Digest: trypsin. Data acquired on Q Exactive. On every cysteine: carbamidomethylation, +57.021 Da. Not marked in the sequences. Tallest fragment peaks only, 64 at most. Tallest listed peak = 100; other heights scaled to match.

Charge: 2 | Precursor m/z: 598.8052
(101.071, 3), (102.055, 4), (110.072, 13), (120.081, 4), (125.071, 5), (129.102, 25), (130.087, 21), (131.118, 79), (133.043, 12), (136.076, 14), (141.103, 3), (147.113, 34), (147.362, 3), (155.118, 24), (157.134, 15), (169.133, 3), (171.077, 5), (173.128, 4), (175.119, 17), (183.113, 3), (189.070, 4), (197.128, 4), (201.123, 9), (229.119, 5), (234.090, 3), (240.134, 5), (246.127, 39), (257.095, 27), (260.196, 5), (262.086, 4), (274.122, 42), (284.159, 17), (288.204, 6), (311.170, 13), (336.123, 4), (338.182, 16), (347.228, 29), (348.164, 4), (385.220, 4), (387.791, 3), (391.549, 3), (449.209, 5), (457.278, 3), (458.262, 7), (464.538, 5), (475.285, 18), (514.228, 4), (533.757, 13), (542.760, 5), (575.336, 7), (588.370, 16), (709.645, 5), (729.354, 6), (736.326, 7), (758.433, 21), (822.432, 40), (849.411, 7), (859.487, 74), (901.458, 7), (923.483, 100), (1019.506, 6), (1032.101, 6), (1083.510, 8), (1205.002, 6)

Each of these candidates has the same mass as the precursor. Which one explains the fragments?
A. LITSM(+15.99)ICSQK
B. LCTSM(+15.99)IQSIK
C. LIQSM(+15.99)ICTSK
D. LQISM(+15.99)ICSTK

B

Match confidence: 99%
Fragment assignments: imm(Q) (101.071), y1-H2O (129.102), y1-NH3 (130.087), imm(C(cam)) (133.043), y1 (147.113), internal SI-CO (173.128), internal SI-H2O (183.113), internal SI (201.123), internal CT-CO (234.090), a2 (246.127), y2 (260.196), internal CT (262.086), b2 (274.122), internal TSM(+15.99) (336.123), y3 (347.228), y4-H2O (457.278), y4-NH3 (458.262), y4 (475.285), y5 (588.370), y7 (822.432), y8-CH4SO (859.487), y8 (923.483), y9 (1083.510)